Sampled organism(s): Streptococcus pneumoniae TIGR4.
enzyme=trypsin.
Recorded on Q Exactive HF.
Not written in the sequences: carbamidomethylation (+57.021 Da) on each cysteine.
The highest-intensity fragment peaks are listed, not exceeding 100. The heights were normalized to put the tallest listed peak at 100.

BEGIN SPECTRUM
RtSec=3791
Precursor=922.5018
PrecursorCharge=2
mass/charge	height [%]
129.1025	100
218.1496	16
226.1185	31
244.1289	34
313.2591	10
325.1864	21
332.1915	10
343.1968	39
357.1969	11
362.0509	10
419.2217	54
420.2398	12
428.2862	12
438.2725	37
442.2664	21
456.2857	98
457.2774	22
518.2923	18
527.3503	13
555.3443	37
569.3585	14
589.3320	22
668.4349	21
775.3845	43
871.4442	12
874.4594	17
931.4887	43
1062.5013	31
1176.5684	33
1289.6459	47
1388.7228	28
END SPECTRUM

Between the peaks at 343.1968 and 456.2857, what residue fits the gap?
The residue matching the gap of 113.0889 is leucine or isoleucine (L/I), residue mass 113.0841.

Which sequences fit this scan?
VDKIVLNMGVGEAVSNAK
How sure: very high
Lower-ranked matches: none in contention

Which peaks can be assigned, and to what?
  129.10 y1-H2O
  218.15 y2
  244.13 int. DK
  325.19 b3-H2O
  332.19 y3
  343.20 b3
  419.22 y4
  428.29 a4
  438.27 b4-H2O
  456.29 b4
  518.29 y5
  527.35 a5
  555.34 b5
  589.33 y6
  668.43 b6
  775.38 y8
  874.46 y9
  931.49 y10
  1176.57 y12
  1289.65 y13
  1388.72 y14

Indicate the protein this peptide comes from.
Large ribosomal subunit protein uL5 (rplE, Q97SV1), residues 32 to 49.

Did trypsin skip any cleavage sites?
The count is 1, after K3.

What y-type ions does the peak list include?
y2, y3, y4, y5, y6, y8, y9, y10, y12, y13 and y14.